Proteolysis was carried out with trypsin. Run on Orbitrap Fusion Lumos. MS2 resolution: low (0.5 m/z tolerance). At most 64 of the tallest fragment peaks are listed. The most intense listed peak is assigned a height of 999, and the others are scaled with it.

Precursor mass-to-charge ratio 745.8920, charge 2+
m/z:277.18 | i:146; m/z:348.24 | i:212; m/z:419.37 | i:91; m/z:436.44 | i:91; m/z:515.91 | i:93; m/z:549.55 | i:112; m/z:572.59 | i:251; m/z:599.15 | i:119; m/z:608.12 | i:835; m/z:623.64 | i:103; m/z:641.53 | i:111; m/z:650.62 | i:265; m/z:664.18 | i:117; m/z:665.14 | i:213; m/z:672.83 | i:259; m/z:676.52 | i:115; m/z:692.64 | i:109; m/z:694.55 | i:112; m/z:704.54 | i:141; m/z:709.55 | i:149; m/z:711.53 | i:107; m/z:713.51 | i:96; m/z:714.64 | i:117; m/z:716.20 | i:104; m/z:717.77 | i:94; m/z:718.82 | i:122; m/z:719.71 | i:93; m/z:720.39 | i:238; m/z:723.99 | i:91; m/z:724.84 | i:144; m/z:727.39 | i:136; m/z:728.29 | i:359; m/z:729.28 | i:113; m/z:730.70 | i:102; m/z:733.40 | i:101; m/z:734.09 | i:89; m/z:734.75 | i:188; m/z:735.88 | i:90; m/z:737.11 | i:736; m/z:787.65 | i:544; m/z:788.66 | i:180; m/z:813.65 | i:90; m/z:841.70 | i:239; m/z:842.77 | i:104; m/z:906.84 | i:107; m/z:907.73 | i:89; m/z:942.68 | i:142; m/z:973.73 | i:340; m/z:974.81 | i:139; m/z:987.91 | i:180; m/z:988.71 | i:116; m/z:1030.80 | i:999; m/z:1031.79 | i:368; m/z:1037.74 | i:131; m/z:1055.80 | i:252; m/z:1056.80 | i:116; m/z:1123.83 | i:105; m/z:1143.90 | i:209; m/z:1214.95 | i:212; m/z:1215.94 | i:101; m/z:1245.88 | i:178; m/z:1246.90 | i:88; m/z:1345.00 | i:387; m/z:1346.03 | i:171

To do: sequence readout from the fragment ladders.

The neutral mass of the precursor (m/z 745.8920, 2+) is 1489.769 Da.

Starting from water plus a proton (19.018), the y series reads from the C-terminus:
y? 436.44: +417.42 = residues left unassigned
y? 549.55: +113.11 = L/I
y? 650.62: +101.07 = T
y? 787.65: +137.03 = H
y? 973.73: +186.08 = W
y? 1030.80: +57.07 = G
y? 1143.90: +113.10 = L/I
y? 1214.95: +71.05 = A
Last y ion to whole peptide (MH+): 275.83 = tentatively E + F, or E + M(+15.99), or L/I + Y, order unknown

Beginning at a proton (1.007), read the b ions from the N-terminus:
b? 704.54: +703.53 = residues left unassigned
b? 841.70: +137.16 = H
b? 942.68: +100.98 = T
b? 1055.80: +113.12 = L/I
b? 1245.88: +190.08 = tentatively C + S, order unknown
b? 1345.00: +99.12 = V
Spacing between the final b ion and MH+ minus water: 127.77 = K/Q

Together the steps give <gap 275.83>ALGWHTL<gap 190.08>V(K/Q), with each open stretch written as its mass. L stands for leucine or isoleucine, which have the same mass.

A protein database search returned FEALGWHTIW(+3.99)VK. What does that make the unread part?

Gap 275.83 -> FE (276.111)
Gap 190.08 -> W(+3.99) (190.074)
The whole peptide comes to 1489.772 Da, against 1489.769 measured.

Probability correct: 0.90
Fragment matches: 1030.80 is y8, 608.12 is y10++, 737.11 is precursor-H2O++, 787.65 is y6, 1345.00 is b11, 1031.79 is y8 isotope, 973.73 is y7, 650.62 is y5, 672.83 is y11++, 1055.80 is b9, 572.59 is y9++, 841.70 is b7, 1214.95 is y10, 1143.90 is y9, 788.66 is y6 isotope, 1245.88 is b10, 1346.03 is b11 isotope, 942.68 is b8, 704.54 is b6, 974.81 is y7 isotope, 1037.74 is b9-H2O, 1056.80 is b9 isotope, 549.55 is y4, 842.77 is b7 isotope, 1215.94 is y10 isotope, 436.44 is y3, 813.65 is a7, 1246.90 is b10 isotope